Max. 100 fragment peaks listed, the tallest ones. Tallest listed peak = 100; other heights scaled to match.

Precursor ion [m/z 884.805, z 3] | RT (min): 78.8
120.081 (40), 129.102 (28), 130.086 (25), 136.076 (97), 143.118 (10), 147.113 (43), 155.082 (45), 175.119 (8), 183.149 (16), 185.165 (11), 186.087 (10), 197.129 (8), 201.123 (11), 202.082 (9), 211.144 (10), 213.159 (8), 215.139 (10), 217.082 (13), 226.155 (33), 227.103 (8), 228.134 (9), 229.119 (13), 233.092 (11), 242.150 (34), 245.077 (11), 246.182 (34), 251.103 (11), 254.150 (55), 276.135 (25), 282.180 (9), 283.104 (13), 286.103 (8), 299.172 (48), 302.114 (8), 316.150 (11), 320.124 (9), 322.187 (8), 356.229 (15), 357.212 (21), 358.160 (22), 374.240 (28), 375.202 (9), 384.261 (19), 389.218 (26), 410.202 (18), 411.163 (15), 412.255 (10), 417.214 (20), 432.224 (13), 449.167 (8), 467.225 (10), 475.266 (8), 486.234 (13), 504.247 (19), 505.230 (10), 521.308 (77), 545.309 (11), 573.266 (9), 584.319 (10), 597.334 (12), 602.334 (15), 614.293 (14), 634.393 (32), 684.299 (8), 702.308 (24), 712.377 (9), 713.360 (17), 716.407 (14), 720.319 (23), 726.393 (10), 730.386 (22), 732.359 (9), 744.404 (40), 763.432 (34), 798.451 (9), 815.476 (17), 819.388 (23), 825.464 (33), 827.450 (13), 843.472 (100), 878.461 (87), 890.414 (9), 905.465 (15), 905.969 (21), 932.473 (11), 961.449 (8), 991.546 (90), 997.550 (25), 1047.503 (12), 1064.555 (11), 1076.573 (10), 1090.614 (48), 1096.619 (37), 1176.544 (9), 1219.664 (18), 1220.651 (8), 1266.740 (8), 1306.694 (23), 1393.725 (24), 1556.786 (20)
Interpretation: IQGIGAGFVPGVYSSEVIDEIFQVK, very strong, 99%
Modifications: none | Elemental formula: C123H190N28O37 | Monoisotopic mass: 2651.3847 Da | Explained intensity: 74% | Bonds covered: 20 of 24 | Neutral mass: 2651.393 Da
Peaks accounted for: 147.11 (y1); 246.18 (y2); 374.24 (y3); 521.31 (y4); 634.39 (y5); 763.43 (y6); 878.46 (y7); 991.55 (y8); 1090.61 (y9); 1219.66 (y10); 1306.69 (y11); 1393.73 (y12); 1556.79 (y13); 905.47 (y16++); 242.15 (b2); 299.17 (b3); 412.26 (b4); 597.33 (b7); 744.40 (b8); 843.47 (b9); 997.55 (b11); 1096.62 (b12); 129.10 (y1-H2O); 130.09 (y1-NH3); 356.23 (y3-H2O); 357.21 (y3-NH3); 726.39 (b8-H2O); 825.46 (b9-H2O); 384.26 (a4); 716.41 (a8); 815.48 (a9); 155.08 (int(PG)); 185.17 (int(VI-CO)); 186.09 (int(QG)); 197.13 (int(VP)); 201.12 (int(EV-CO)); 213.16 (int(VI)); 217.08 (int(SE)); 228.13 (int(QV)); 229.12 (int(EV)); 233.09 (int(YS-H2O)); 245.08 (int(DE)); 251.10 (int(YS)); 254.15 (int(VPG)); 276.14 (int(FQ)); 316.15 (int(SEV)); 358.16 (int(IDE)); 375.20 (int(FQV)); 389.22 (int(IFQ)); 417.21 (int(PGVY)); 504.25 (int(PGVYS)); 505.23 (int(DEIF)); 120.08 (imm. F); 136.08 (imm. Y); 905.97 (y16++ 13C)

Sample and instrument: The protease used was trypsin. MS2 spectra: HCD, acquired on Orbitrap Exploris 480.